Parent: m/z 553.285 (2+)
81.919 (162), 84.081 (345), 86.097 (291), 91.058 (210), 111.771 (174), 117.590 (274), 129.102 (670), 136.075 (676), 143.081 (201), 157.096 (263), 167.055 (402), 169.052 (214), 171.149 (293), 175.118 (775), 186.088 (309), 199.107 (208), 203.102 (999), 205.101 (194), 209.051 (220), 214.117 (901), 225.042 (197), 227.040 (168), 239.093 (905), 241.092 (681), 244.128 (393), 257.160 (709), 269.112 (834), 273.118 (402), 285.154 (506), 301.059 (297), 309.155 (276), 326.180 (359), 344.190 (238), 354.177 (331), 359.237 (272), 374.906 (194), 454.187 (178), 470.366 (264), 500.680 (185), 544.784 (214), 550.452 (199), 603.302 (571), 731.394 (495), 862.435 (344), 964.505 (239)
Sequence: AATMKEDALR
Confidence in the match: 99%
Mods: none
Chemical formula: C45H80N14O16S
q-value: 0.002
Protein: Tetratricopeptide repeat protein (NITMOv2_0020, A0A0K2G6J2)
Residues: 464-473
Protein's organism: Nitrospira moscoviensis
Observed mass: 1104.555 Da
Order taken from the database: E6-D7, A8-L9
Peak assignments:
y1	175.118
y5	603.302
y6	731.394
b3	244.128
Imm-K-NH3	84.081
y7	862.435
Imm-L/I	86.097
y3	359.237
parent-NH3++	544.784
b2	143.081

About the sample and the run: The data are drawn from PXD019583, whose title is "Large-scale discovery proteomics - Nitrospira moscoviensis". The sample derives from Nitrospira moscoviensis. Proteins were proteolysed with trypsin. Instrument = Q Exactive.